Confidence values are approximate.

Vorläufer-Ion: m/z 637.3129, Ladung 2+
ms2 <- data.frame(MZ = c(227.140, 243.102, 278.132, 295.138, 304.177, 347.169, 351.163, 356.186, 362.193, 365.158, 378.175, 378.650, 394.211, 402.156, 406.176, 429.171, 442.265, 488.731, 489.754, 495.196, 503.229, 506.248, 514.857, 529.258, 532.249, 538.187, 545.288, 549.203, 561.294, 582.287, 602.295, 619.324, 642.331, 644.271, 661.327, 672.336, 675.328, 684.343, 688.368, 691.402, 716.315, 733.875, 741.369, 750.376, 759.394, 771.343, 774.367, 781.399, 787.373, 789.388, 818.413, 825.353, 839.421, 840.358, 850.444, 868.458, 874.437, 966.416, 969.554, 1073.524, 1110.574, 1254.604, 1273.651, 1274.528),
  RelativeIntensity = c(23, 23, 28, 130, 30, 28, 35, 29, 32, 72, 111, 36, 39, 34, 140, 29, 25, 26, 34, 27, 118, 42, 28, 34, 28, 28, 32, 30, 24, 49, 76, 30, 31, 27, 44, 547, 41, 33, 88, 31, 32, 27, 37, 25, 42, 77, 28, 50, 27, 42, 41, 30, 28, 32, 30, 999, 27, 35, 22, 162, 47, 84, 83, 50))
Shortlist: unknown
Neutral mass: 1272.611 Da

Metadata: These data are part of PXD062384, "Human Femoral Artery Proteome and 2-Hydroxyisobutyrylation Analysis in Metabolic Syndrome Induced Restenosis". Sample source (organism): Homo sapiens. The digest was prepared with trypsin. Instrument used: timsTOF Pro. Multiply charged fragments may be listed at their singly charged m/z, since the data were charge-deconvoluted.